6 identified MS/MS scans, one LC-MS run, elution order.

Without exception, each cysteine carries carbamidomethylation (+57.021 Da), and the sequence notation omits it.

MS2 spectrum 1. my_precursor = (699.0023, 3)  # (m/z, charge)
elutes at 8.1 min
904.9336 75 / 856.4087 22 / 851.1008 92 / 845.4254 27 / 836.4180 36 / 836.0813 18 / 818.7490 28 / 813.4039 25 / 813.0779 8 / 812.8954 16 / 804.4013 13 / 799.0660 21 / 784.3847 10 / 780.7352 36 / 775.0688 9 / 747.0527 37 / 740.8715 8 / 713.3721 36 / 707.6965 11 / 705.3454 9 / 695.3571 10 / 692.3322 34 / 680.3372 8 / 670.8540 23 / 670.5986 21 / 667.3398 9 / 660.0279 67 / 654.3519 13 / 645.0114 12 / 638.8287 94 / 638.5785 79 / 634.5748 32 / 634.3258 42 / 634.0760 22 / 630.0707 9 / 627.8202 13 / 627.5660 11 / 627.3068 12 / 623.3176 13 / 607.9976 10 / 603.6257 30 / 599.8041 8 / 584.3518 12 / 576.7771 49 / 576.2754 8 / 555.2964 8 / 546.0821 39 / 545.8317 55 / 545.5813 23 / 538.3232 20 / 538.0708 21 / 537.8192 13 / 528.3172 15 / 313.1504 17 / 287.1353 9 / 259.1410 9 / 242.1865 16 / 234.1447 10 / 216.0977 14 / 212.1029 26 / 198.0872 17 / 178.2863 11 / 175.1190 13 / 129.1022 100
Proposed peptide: ASGAPSGSATAPAERGGDGVHSR
Posterior probability: 90%
Molecular formula: C83H135N31O33
Backbone bonds with an ion: 8 of 22
Peak assignments:
904.9336 75 <y19^2+> / 856.4087 22 <y18^2+> / 851.1008 92 <?> / 845.4254 27 <?> / 836.4180 36 <?> / 836.0813 18 <?> / 818.7490 28 <?> / 813.4039 25 <y17^2+ M+1> / 813.0779 8 <?> / 812.8954 16 <y17^2+> / 804.4013 13 <?> / 799.0660 21 <?> / 784.3847 10 <?> / 780.7352 36 <?> / 775.0688 9 <?> / 747.0527 37 <?> / 740.8715 8 <y15^2+> / 713.3721 36 <?> / 707.6965 11 <?> / 705.3454 9 <y14^2+> / 695.3571 10 <?> / 692.3322 34 <?> / 680.3372 8 <?> / 670.8540 23 <?> / 670.5986 21 <?> / 667.3398 9 <?> / 660.0279 67 <?> / 654.3519 13 <?> / 645.0114 12 <?> / 638.8287 94 <?> / 638.5785 79 <?> / 634.5748 32 <?> / 634.3258 42 <?> / 634.0760 22 <?> / 630.0707 9 <?> / 627.8202 13 <?> / 627.5660 11 <?> / 627.3068 12 <y20^3+> / 623.3176 13 <?> / 607.9976 10 <?> / 603.6257 30 <?> / 599.8041 8 <?> / 584.3518 12 <?> / 576.7771 49 <?> / 576.2754 8 <?> / 555.2964 8 <y5> / 546.0821 39 <?> / 545.8317 55 <?> / 545.5813 23 <?> / 538.3232 20 <?> / 538.0708 21 <?> / 537.8192 13 <?> / 528.3172 15 <?> / 313.1504 17 <?> / 287.1353 9 <b4> / 259.1410 9 <a4> / 242.1865 16 <?> / 234.1447 10 <?> / 216.0977 14 <b3> / 212.1029 26 <?> / 198.0872 17 <b3-H2O> / 178.2863 11 <?> / 175.1190 13 <y1> / 129.1022 100 <?>

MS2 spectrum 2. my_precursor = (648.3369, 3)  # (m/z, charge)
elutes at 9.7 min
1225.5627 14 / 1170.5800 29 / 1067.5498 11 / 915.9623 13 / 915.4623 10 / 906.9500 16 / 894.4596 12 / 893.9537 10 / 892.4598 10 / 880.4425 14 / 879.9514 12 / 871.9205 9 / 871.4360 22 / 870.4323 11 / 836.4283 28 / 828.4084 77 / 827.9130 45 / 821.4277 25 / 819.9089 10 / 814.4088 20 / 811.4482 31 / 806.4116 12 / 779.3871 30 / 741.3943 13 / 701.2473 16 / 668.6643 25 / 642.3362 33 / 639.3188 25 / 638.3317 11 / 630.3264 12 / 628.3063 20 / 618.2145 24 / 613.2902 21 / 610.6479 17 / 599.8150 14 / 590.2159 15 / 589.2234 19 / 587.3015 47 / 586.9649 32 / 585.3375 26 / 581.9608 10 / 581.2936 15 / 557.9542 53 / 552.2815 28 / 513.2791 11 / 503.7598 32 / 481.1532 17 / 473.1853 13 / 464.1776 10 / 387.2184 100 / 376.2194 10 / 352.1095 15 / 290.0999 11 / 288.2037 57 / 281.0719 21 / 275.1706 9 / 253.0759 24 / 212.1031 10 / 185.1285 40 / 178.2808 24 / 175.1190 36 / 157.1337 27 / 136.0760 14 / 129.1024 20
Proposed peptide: LASPGTSRPSSEAREELR
Posterior probability: 90%
Molecular formula: C79H135N27O30
Backbone bonds with an ion: 7 of 17
Peak assignments:
1225.5627 14 <?> / 1170.5800 29 <b12> / 1067.5498 11 <?> / 915.9623 13 <y17^2+ M+1> / 915.4623 10 <y17^2+> / 906.9500 16 <y17-NH3^2+> / 894.4596 12 <?> / 893.9537 10 <?> / 892.4598 10 <?> / 880.4425 14 <?> / 879.9514 12 <y16^2+> / 871.9205 9 <?> / 871.4360 22 <y16-NH3^2+> / 870.4323 11 <?> / 836.4283 28 <y15^2+> / 828.4084 77 <b16^2+> / 827.9130 45 <y15-NH3^2+> / 821.4277 25 <?> / 819.9089 10 <?> / 814.4088 20 <?> / 811.4482 31 <?> / 806.4116 12 <?> / 779.3871 30 <y14-NH3^2+> / 741.3943 13 <?> / 701.2473 16 <?> / 668.6643 25 <?> / 642.3362 33 <precursor-H2O^3+> / 639.3188 25 <?> / 638.3317 11 <?> / 630.3264 12 <?> / 628.3063 20 <int PSSEAR> / 618.2145 24 <?> / 613.2902 21 <?> / 610.6479 17 <y17^3+> / 599.8150 14 <?> / 590.2159 15 <?> / 589.2234 19 <?> / 587.3015 47 <y10^2+> / 586.9649 32 <y16^3+> / 585.3375 26 <?> / 581.9608 10 <?> / 581.2936 15 <?> / 557.9542 53 <y15^3+> / 552.2815 28 <?> / 513.2791 11 <?> / 503.7598 32 <?> / 481.1532 17 <?> / 473.1853 13 <?> / 464.1776 10 <?> / 387.2184 100 <y6^2+> / 376.2194 10 <?> / 352.1095 15 <?> / 290.0999 11 <?> / 288.2037 57 <y2> / 281.0719 21 <?> / 275.1706 9 <?> / 253.0759 24 <?> / 212.1031 10 <?> / 185.1285 40 <b2> / 178.2808 24 <?> / 175.1190 36 <y1> / 157.1337 27 <a2> / 136.0760 14 <?> / 129.1024 20 <?>

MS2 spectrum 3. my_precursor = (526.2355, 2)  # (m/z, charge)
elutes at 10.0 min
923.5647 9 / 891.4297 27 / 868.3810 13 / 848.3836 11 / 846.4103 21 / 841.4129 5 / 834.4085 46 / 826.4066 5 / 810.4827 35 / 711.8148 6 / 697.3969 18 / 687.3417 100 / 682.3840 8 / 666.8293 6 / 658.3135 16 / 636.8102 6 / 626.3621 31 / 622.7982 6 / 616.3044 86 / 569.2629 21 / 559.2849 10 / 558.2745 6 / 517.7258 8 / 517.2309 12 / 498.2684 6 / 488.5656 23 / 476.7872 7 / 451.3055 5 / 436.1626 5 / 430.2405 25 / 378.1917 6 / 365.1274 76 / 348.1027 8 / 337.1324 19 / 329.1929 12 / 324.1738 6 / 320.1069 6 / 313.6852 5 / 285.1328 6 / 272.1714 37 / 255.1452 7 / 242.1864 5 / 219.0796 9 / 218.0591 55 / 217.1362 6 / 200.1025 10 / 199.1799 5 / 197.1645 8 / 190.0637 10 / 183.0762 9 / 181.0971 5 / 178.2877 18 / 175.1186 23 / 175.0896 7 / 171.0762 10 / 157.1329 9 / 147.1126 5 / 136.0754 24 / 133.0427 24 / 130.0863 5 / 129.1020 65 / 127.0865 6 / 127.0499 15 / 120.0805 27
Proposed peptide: CGFAGETGPR
Posterior probability: 99%
Molecular formula: C43H66N14O15S
Backbone bonds with an ion: 9 of 9
Peak assignments:
923.5647 9 <?> / 891.4297 27 <y9> / 868.3810 13 <?> / 848.3836 11 <?> / 846.4103 21 <?> / 841.4129 5 <?> / 834.4085 46 <y8> / 826.4066 5 <?> / 810.4827 35 <?> / 711.8148 6 <?> / 697.3969 18 <?> / 687.3417 100 <y7> / 682.3840 8 <?> / 666.8293 6 <?> / 658.3135 16 <?> / 636.8102 6 <?> / 626.3621 31 <?> / 622.7982 6 <?> / 616.3044 86 <y6> / 569.2629 21 <?> / 559.2849 10 <y5> / 558.2745 6 <?> / 517.7258 8 <precursor-NH3^2+> / 517.2309 12 <precursor-H2O^2+> / 498.2684 6 <?> / 488.5656 23 <?> / 476.7872 7 <?> / 451.3055 5 <?> / 436.1626 5 <b4> / 430.2405 25 <y4> / 378.1917 6 <?> / 365.1274 76 <b3> / 348.1027 8 <?> / 337.1324 19 <a3> / 329.1929 12 <y3> / 324.1738 6 <?> / 320.1069 6 <?> / 313.6852 5 <?> / 285.1328 6 <?> / 272.1714 37 <y2> / 255.1452 7 <y2-NH3> / 242.1864 5 <?> / 219.0796 9 <?> / 218.0591 55 <b2> / 217.1362 6 <?> / 200.1025 10 <?> / 199.1799 5 <?> / 197.1645 8 <?> / 190.0637 10 <a2> / 183.0762 9 <?> / 181.0971 5 <?> / 178.2877 18 <?> / 175.1186 23 <y1> / 175.0896 7 <?> / 171.0762 10 <?> / 157.1329 9 <?> / 147.1126 5 <?> / 136.0754 24 <?> / 133.0427 24 <a1> / 130.0863 5 <?> / 129.1020 65 <?> / 127.0865 6 <?> / 127.0499 15 <?> / 120.0805 27 <imm(F)>

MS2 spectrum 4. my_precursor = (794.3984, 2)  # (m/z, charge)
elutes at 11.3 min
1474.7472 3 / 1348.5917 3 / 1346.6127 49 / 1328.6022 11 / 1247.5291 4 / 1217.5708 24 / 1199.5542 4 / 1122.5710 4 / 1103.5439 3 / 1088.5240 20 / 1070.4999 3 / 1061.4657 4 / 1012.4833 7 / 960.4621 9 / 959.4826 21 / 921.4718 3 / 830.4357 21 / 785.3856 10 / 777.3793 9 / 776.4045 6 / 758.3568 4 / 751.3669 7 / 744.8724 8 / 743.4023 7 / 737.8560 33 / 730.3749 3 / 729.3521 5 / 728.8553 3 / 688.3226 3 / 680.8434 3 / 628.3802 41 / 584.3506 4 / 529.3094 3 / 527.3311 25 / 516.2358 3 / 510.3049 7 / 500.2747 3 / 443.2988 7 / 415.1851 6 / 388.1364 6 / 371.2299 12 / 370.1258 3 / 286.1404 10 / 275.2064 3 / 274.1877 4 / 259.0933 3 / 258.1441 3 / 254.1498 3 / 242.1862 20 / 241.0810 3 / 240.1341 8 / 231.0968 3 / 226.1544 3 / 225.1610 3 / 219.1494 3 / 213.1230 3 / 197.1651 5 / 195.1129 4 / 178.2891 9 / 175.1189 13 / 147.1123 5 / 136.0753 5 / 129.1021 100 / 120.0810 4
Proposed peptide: IKEEEESDTPGVRV
Posterior probability: 99%
Molecular formula: C66H110N18O27
Backbone bonds with an ion: 10 of 13
Peak assignments:
1474.7472 3 <?> / 1348.5917 3 <?> / 1346.6127 49 <y12> / 1328.6022 11 <y12-H2O> / 1247.5291 4 <?> / 1217.5708 24 <y11> / 1199.5542 4 <y11-H2O> / 1122.5710 4 <?> / 1103.5439 3 <?> / 1088.5240 20 <y10> / 1070.4999 3 <y10-H2O> / 1061.4657 4 <b9> / 1012.4833 7 <?> / 960.4621 9 <?> / 959.4826 21 <y9> / 921.4718 3 <?> / 830.4357 21 <y8> / 785.3856 10 <precursor-H2O^2+> / 777.3793 9 <?> / 776.4045 6 <?> / 758.3568 4 <b6> / 751.3669 7 <?> / 744.8724 8 <?> / 743.4023 7 <y7> / 737.8560 33 <y13^2+> / 730.3749 3 <?> / 729.3521 5 <y13-NH3^2+> / 728.8553 3 <y13-H2O^2+> / 688.3226 3 <?> / 680.8434 3 <?> / 628.3802 41 <y6> / 584.3506 4 <?> / 529.3094 3 <?> / 527.3311 25 <y5> / 516.2358 3 <?> / 510.3049 7 <y5-NH3> / 500.2747 3 <b4> / 443.2988 7 <?> / 415.1851 6 <?> / 388.1364 6 <int EEE> / 371.2299 12 <b3> / 370.1258 3 <int EEE-H2O> / 286.1404 10 <?> / 275.2064 3 <?> / 274.1877 4 <y2> / 259.0933 3 <int EE> / 258.1441 3 <int KE> / 254.1498 3 <int PGV> / 242.1862 20 <b2> / 241.0810 3 <int EE-H2O> / 240.1341 8 <int KE-H2O> / 231.0968 3 <int EE-CO> / 226.1544 3 <?> / 225.1610 3 <b2-NH3> / 219.1494 3 <?> / 213.1230 3 <?> / 197.1651 5 <?> / 195.1129 4 <?> / 178.2891 9 <?> / 175.1189 13 <?> / 147.1123 5 <?> / 136.0753 5 <?> / 129.1021 100 <?> / 120.0810 4 <?>

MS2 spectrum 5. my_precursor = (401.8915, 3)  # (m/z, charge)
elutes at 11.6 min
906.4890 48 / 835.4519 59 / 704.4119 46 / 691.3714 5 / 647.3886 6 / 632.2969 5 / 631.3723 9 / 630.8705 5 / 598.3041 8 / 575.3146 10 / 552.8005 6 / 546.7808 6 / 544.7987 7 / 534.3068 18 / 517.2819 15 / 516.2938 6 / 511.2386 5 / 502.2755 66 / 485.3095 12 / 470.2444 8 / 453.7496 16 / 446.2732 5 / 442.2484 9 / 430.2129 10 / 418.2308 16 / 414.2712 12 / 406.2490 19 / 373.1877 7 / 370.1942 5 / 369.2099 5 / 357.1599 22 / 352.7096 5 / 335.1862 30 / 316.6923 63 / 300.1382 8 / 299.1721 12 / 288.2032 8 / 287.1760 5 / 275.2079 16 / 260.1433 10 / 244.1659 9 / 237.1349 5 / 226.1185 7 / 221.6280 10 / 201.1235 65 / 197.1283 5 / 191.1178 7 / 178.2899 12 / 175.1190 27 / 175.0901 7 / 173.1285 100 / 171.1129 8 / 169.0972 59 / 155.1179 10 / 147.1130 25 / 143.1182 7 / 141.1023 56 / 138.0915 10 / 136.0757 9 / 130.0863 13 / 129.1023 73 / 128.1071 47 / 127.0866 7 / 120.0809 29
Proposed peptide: VTPAMGIQMKK
Posterior probability: 99%
Molecular formula: C52H94N14O14S2
Backbone bonds with an ion: 10 of 10
Peak assignments:
906.4890 48 <y8> / 835.4519 59 <y7> / 704.4119 46 <y6> / 691.3714 5 <?> / 647.3886 6 <y5> / 632.2969 5 <?> / 631.3723 9 <?> / 630.8705 5 <?> / 598.3041 8 <int PAMGIQ> / 575.3146 10 <?> / 552.8005 6 <y10^2+> / 546.7808 6 <?> / 544.7987 7 <?> / 534.3068 18 <y4> / 517.2819 15 <y4-NH3> / 516.2938 6 <y4-H2O> / 511.2386 5 <?> / 502.2755 66 <y9^2+> / 485.3095 12 <?> / 470.2444 8 <int PAMGI> / 453.7496 16 <y8^2+> / 446.2732 5 <?> / 442.2484 9 <?> / 430.2129 10 <int MGIQ> / 418.2308 16 <y7^2+> / 414.2712 12 <?> / 406.2490 19 <y3> / 373.1877 7 <int IQM> / 370.1942 5 <?> / 369.2099 5 <b4> / 357.1599 22 <int PAMG> / 352.7096 5 <y6^2+> / 335.1862 30 <y9^3+> / 316.6923 63 <?> / 300.1382 8 <int PAM> / 299.1721 12 <int GIQ> / 288.2032 8 <?> / 287.1760 5 <?> / 275.2079 16 <y2> / 260.1433 10 <int MK> / 244.1659 9 <?> / 237.1349 5 <?> / 226.1185 7 <?> / 221.6280 10 <?> / 201.1235 65 <b2> / 197.1283 5 <?> / 191.1178 7 <?> / 178.2899 12 <?> / 175.1190 27 <?> / 175.0901 7 <?> / 173.1285 100 <a2> / 171.1129 8 <int GI> / 169.0972 59 <int PA> / 155.1179 10 <?> / 147.1130 25 <y1> / 143.1182 7 <int GI-CO> / 141.1023 56 <int PA-CO> / 138.0915 10 <?> / 136.0757 9 <?> / 130.0863 13 <y1-NH3> / 129.1023 73 <y1-H2O> / 128.1071 47 <?> / 127.0866 7 <?> / 120.0809 29 <?>

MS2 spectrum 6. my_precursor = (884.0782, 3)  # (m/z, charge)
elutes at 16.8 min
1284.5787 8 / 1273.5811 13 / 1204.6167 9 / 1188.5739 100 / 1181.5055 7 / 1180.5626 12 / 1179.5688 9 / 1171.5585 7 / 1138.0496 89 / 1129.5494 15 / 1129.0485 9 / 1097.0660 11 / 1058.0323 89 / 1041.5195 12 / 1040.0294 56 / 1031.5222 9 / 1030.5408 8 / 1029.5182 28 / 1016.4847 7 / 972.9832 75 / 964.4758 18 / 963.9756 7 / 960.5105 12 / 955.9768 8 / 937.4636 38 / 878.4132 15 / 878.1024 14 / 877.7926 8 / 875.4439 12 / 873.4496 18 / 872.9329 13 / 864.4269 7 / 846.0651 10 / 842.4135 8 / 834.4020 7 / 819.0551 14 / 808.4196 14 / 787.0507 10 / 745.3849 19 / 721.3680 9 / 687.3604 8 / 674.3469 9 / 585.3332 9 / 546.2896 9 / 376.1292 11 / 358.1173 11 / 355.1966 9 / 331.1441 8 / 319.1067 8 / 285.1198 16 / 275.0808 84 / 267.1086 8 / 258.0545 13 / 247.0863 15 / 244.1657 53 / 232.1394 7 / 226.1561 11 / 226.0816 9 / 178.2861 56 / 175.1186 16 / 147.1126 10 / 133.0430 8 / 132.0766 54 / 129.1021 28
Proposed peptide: NCTCGLAEELEREQSKAQSSQPK
Posterior probability: 99%
Molecular formula: C105H176N34O42S2
Backbone bonds with an ion: 16 of 22
Peak assignments:
1284.5787 8 <?> / 1273.5811 13 <?> / 1204.6167 9 <?> / 1188.5739 100 <y21^2+> / 1181.5055 7 <?> / 1180.5626 12 <?> / 1179.5688 9 <y21-H2O^2+> / 1171.5585 7 <?> / 1138.0496 89 <y20^2+> / 1129.5494 15 <y20-NH3^2+> / 1129.0485 9 <y20-H2O^2+> / 1097.0660 11 <?> / 1058.0323 89 <y19^2+> / 1041.5195 12 <?> / 1040.0294 56 <?> / 1031.5222 9 <?> / 1030.5408 8 <?> / 1029.5182 28 <y18^2+> / 1016.4847 7 <?> / 972.9832 75 <y17^2+> / 964.4758 18 <y17-NH3^2+> / 963.9756 7 <y17-H2O^2+> / 960.5105 12 <y9> / 955.9768 8 <?> / 937.4636 38 <y16^2+> / 878.4132 15 <?> / 878.1024 14 <?> / 877.7926 8 <?> / 875.4439 12 <?> / 873.4496 18 <?> / 872.9329 13 <y15^2+> / 864.4269 7 <y15-NH3^2+> / 846.0651 10 <y22^3+> / 842.4135 8 <?> / 834.4020 7 <?> / 819.0551 14 <?> / 808.4196 14 <y14^2+> / 787.0507 10 <?> / 745.3849 19 <y7> / 721.3680 9 <?> / 687.3604 8 <y12^2+> / 674.3469 9 <y6> / 585.3332 9 <?> / 546.2896 9 <y5> / 376.1292 11 <b3> / 358.1173 11 <b3-H2O> / 355.1966 9 <y3-NH3> / 331.1441 8 <int CGL> / 319.1067 8 <int TCG> / 285.1198 16 <?> / 275.0808 84 <b2> / 267.1086 8 <?> / 258.0545 13 <b2-NH3> / 247.0863 15 <a2> / 244.1657 53 <y2> / 232.1394 7 <?> / 226.1561 11 <y2-H2O> / 226.0816 9 <?> / 178.2861 56 <?> / 175.1186 16 <?> / 147.1126 10 <y1> / 133.0430 8 <imm(C(cam))> / 132.0766 54 <?> / 129.1021 28 <y1-H2O>

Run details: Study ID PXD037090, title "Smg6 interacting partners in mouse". The biological source of the sample is Mus musculus. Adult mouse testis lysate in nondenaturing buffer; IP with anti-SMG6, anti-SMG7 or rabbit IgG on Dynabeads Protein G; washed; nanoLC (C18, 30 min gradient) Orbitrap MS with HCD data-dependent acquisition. Sample details: material: chromatoid body from testis; genotype: Smg6 germ-cell conditional knockout (Ngn3-Cre); extract: DDX4 immunoprecipitation (chromatoid body isolation). The protease used was trypsin. Fragmentation: HCD; instrument: LTQ Orbitrap Elite.